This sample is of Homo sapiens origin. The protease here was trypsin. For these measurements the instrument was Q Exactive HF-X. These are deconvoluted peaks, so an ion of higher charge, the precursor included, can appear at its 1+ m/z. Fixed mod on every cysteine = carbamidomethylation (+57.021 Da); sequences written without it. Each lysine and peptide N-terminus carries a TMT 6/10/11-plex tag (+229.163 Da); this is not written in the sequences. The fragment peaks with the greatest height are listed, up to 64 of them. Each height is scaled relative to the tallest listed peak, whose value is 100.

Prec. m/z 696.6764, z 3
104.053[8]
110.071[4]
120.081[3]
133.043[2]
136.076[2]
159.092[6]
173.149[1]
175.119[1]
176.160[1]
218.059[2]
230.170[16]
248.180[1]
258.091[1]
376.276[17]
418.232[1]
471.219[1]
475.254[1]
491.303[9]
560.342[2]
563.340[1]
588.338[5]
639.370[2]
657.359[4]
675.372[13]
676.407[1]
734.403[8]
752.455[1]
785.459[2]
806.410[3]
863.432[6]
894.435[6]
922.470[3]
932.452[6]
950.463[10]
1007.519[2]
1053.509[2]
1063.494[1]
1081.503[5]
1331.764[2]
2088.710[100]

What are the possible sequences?
GMGLSMGSMICGWDK
Confidence: 0.99

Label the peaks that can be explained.
y1 at 376.276, y2 at 491.303, y4 at 734.403, y5 at 894.435, y6 at 1007.519, b2 at 418.232, b3 at 475.254, b4 at 588.338, b5 at 675.372, b6 at 806.410, b7 at 863.432, b8 at 950.463, b9 at 1081.503, b5-H2O at 657.359, b8-H2O at 932.452, b9-H2O at 1063.494, a4 at 560.342, a8 at 922.470, a9 at 1053.509, int(CG) at 218.059, M immonium at 104.053, C(cam) immonium at 133.043, W immonium at 159.092, cleaved tag at 230.170

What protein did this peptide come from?
Proteasome subunit beta type-8 (PSMB8, P28062), residues 164 to 178.

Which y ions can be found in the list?
y1, y2, y4, y5 and y6.

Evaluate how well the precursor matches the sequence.
The m/z calculates to 696.6765, so the error is -0.2 ppm.